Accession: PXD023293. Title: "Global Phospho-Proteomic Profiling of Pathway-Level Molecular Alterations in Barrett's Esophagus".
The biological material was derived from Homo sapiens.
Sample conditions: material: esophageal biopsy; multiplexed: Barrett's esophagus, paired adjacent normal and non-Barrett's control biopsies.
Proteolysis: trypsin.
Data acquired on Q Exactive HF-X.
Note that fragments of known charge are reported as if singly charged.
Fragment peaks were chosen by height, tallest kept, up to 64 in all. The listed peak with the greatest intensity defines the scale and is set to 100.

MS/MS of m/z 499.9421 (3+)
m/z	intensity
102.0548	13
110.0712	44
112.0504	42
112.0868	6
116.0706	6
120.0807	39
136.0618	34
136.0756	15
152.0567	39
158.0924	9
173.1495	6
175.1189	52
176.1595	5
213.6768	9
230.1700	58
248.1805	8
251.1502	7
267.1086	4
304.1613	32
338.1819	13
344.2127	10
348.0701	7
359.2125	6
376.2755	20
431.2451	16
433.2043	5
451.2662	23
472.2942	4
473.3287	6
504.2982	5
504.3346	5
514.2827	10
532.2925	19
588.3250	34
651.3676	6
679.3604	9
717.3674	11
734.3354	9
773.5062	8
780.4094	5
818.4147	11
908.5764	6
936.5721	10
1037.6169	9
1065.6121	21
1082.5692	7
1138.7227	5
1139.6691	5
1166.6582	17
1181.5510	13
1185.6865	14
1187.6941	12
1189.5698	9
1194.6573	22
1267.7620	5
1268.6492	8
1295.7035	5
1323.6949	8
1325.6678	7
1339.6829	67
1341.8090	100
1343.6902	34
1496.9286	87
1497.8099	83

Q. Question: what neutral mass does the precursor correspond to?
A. Applying (m/z − 1.00728) × 3 yields 1496.804 Da.

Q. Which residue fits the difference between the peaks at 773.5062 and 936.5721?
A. The gap amounts to 163.0659; the matching residue is tyrosine (Y) at residue mass 163.0633.

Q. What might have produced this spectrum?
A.
1. [+229.1629]-WK[+229.1629]YEEER [very high]

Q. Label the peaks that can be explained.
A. 102.05 E immonium, 112.09 R-NH3 immonium, 136.08 Y immonium, 158.09 y1-NH3, 175.12 y1, 230.17 intact tag, 304.16 y2, 433.20 y3, 773.51 b2, 908.58 a3, 936.57 b3, 1037.62 a4, 1065.61 b4, 1082.57 y6, 1166.66 a5, 1194.66 b5, 1295.70 a6, 1323.69 b6, 1497.81 p

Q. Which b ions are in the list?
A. b2, b3, b4, b5 and b6.

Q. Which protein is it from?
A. Ankyrin repeat domain-containing protein 35 (ANKRD35, Q8N283), residues 300 to 306.

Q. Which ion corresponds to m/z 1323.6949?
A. It is b6 at m/z 1323.6949: the first 6 residues (WKYEEE), charge 1+.

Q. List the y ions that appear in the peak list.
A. y1, y2, y3 and y6.